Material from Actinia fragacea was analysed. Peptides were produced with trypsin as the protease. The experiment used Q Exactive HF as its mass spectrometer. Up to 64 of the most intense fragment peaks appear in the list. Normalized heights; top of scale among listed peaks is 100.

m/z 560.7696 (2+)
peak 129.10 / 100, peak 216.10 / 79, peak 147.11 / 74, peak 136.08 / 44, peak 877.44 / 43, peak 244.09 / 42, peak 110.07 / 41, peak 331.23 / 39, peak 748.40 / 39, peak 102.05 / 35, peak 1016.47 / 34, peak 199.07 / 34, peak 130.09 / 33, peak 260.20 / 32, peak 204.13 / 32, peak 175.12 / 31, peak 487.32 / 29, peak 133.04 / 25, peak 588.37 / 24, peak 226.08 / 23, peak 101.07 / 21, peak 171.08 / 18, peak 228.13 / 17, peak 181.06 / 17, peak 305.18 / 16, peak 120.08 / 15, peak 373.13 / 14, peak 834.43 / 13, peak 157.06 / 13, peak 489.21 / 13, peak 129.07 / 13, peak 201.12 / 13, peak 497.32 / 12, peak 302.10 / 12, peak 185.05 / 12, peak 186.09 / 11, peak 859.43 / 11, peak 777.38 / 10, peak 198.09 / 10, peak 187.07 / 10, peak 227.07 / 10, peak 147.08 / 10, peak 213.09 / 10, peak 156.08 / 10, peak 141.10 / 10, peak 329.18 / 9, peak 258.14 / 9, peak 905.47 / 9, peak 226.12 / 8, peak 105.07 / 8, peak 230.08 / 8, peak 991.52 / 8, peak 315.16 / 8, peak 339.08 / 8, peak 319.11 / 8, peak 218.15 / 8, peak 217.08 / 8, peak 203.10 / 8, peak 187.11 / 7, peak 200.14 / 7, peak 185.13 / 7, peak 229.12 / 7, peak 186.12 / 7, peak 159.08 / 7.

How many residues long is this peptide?
Number of residues: 10.

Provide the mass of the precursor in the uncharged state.
1119.525 Da, found by subtracting 1.00728 from the m/z and multiplying the difference by 2.

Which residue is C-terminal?
K (lysine).

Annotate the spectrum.
102.05	E immonium
129.10	y1-H2O
130.09	y1-NH3
133.04	C(cam) immonium
147.11	y1
216.10	a2
226.08	b2-H2O
227.07	b2-NH3
228.13	internal GVA
244.09	b2
258.14	internal TGV
260.20	y2
319.11	internal C[+57.0215]TG
329.18	internal TGVA
331.23	y3
373.13	b3
487.32	y5
588.37	y6
748.40	y7
859.43	y8-H2O
877.44	y8

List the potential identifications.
{"NEEC[+57.0215]TGVAIK": "confident, 99%"}

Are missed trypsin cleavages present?
There are none.

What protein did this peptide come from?
Integrin beta (LOC116295643, A0A6P8I3A9, Actinia tenebrosa), residues 389 to 398.

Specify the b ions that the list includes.
b2 and b3.